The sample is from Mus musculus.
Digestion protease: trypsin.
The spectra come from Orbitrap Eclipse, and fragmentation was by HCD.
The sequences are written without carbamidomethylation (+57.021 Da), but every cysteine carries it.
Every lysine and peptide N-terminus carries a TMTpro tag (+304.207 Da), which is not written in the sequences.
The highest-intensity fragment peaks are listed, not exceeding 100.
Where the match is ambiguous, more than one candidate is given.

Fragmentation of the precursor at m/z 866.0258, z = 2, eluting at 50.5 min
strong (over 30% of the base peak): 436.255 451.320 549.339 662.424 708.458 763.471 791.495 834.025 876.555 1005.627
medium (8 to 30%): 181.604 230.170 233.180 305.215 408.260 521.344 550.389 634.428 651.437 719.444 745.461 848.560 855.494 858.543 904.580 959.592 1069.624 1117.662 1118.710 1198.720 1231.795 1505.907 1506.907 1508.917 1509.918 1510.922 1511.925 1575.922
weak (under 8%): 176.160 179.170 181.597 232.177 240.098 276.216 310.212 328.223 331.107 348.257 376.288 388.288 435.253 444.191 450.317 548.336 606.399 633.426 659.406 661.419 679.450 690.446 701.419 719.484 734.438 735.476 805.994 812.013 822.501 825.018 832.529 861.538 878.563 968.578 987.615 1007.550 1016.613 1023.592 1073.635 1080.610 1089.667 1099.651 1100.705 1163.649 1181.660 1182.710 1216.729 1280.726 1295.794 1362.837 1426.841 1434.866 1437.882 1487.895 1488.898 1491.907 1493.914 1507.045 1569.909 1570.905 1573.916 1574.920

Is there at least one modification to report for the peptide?
Yes. What should be reported: oxidation on M6.

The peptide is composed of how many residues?
A total of 10 residues.

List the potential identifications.
MLITIM(+15.99)GTVK
Confidence in the match: high, 99%

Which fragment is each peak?
305.215 [intact tag] | 310.212 [LIT-H2O internal] | 328.223 [LIT internal] | 408.260 [a1] | 436.255 [b1] | 451.320 [y1] | 521.344 [a2] | 549.339 [b2] | 550.389 [y2] | 633.426 [y3-H2O] | 634.428 [a3] | 651.437 [y3] | 662.424 [b3] | 690.446 [y4-H2O] | 708.458 [y4] | 735.476 [a4] | 745.461 [b4-H2O] | 763.471 [b4] | 791.495 [y5-CH4SO] | 834.025 [parent-CH4SO^2+] | 848.560 [a5] | 855.494 [y5] | 858.543 [b5-H2O] | 876.555 [b5] | 904.580 [y6-CH4SO] | 959.592 [b6-CH4SO] | 968.578 [y6] | 1005.627 [y7-CH4SO] | 1016.613 [b7-CH4SO] | 1023.592 [b6] | 1069.624 [y7] | 1080.610 [b7] | 1117.662 [b8-CH4SO] | 1118.710 [y8-CH4SO] | 1163.649 [b8-H2O] | 1181.660 [b8] | 1182.710 [y8] | 1216.729 [b9-CH4SO] | 1231.795 [y9-CH4SO] | 1280.726 [b9] | 1295.794 [y9]

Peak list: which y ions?
y1, y2, y3, y4, y5, y6, y7, y8 and y9.

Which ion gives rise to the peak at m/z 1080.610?
For m/z 1080.610, the assignment is b7: the first 7 residues (MLITIMG), charge 1+.

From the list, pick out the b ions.
b1, b2, b3, b4, b5, b6, b7, b8 and b9.